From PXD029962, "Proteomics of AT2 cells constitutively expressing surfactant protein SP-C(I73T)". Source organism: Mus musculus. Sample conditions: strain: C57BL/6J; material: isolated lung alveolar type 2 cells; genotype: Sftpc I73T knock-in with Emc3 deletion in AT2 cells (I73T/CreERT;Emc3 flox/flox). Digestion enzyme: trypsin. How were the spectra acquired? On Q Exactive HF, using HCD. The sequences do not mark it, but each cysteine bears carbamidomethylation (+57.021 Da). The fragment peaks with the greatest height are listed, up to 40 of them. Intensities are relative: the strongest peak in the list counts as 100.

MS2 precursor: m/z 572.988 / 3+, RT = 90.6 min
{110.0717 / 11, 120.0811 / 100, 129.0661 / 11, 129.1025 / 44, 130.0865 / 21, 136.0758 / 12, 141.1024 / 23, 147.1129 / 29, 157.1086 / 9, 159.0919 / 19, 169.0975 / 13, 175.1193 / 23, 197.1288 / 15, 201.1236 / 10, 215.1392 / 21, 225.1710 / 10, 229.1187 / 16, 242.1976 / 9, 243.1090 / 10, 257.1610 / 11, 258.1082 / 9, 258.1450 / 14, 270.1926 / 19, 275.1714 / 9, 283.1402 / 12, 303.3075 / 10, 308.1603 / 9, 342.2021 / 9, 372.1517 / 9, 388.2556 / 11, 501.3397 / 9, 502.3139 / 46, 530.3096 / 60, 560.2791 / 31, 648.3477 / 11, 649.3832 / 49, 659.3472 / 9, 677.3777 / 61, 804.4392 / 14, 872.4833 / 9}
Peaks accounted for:
mz,ion
147.11,y1+
275.17,y2+
388.26,y3+
501.34,y4+
872.48,y7+
270.19,b2+
530.31,b4+
677.38,b5+
129.10,y1-H2O+
130.09,y1-NH3+
257.16,y2-H2O+
258.15,y2-NH3+
175.12,b3-H2O++
242.20,a2+
502.31,a4+
649.38,a5+
141.10,int. PA-CO
169.10,int. PA
243.11,int. NQ
258.11,int. QE
283.14,int. PAN
372.15,int. NQE
120.08,imm. F
136.08,imm. Y
Sequence: RIPYFPANQEILQK [0.99]
Modified residues: none
Monoisotopic mass: 1715.9359 Da
Explained intensity: 74%
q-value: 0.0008
Source protein: Adenylosuccinate synthetase isozyme 1 (Adss1, P28650)
Protein positions: 385-398
Precursor neutral mass: 1715.942 Da
Residues whose order the peaks leave open: R1-I2, P3-Y4, P6-A7, N8-E10